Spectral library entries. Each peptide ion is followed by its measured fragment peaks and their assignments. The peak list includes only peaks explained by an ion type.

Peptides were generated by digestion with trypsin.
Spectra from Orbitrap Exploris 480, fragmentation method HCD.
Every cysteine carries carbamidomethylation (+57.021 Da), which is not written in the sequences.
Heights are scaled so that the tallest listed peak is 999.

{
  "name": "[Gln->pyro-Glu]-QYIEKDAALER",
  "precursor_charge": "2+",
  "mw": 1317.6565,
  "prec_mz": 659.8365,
  "peak_mz": [931.479,913.465,802.437,760.350,674.343,650.829,559.318,488.282,457.235,401.722,388.187,360.190,175.118,136.075],
  "int": [686,190,637,155,999,134,522,201,186,231,162,134,704,654],
  "assignment": ["y8+","y8-H2O+","y7+","b6+","y6+","parent-H2O++","y5+","y4+","y8-H2O++","y7++","b3+","a3+","y1+","imm Y"]
}
Confidence: confident

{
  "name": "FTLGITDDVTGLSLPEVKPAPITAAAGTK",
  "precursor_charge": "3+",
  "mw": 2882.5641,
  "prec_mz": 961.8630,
  "peak_mz": [1650.925,1450.823,1261.699,1224.707,1176.638,1126.628,1126.124,1125.661,997.565,911.022,829.472,825.964,726.421,725.918,454.266,419.227,401.212,391.230,344.196,332.107,326.169,305.181,272.160,249.123,231.112,229.118,227.101,221.128,215.137,201.123,187.143,171.111,147.113,143.117,129.102,120.080],
  "int": [180,999,141,120,483,313,157,236,868,153,163,113,271,224,194,391,113,112,157,126,180,129,252,383,355,127,174,397,165,159,130,124,170,139,413,636],
  "assignment": ["y17+","y15+","y26++","y13+","y24++","y23++ iso1","y23++","y12+","y11+","y19++","y9+","y17++","y15++ iso1","y15++","int(PEVK)","b4+","b4-H2O+","a4+","b3-H2O+","int(TDD)","int(PEV)","y3+","int(TLG)","b2+","b2-H2O+","int(EV)","int(PE)","a2+","int(TL)","int(VT)","int(TL-CO)","int(LG)","y1+","int(LG-CO)","y1-H2O+","imm F"]
}
Confidence: confident

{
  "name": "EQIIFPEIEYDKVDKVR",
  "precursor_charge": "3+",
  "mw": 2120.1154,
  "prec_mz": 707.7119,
  "peak_mz": [1490.784,1393.719,1264.678,1151.601,1022.559,819.426,745.892,744.474,632.843,402.280,374.168,371.186,353.180,258.108,240.097,175.119,136.075,120.080],
  "int": [199,140,209,351,263,475,999,175,148,166,145,155,482,456,456,464,546,646],
  "assignment": ["y12+","y11+","y10+","y9+","y8+","y13++","y12++","y6+","y10++","y3+","int(FPE)","b3+","b3-H2O+","b2+","b2-H2O+","y1+","imm Y","imm F"]
}
Confidence: confident

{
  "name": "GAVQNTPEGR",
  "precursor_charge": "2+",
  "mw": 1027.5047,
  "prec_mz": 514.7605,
  "peak_mz": [900.455,801.380,784.358,783.371,673.324,655.315,559.281,458.235,441.209,401.195,392.190,344.159,313.151,243.109,232.140,228.134,227.102,200.139,199.108,175.119,171.113,158.093,143.118,129.066,112.087],
  "int": [101,710,351,108,999,73,320,718,115,59,201,57,56,81,262,499,54,56,57,349,90,57,85,140,53],
  "assignment": ["y8+","y7+","y7-NH3+","y7-H2O+","y6+","y6-H2O+","y5+","y4+","y4-NH3+","y7++","y7-H2O++","y3-NH3+","int(NTP)","int(QN)","y2+","b3+","int(PE)","a3+","int(TP)","y1+","int(AV)","y1-NH3+","int(AV-CO)","b2+","imm R-NH3"]
}
Confidence: confident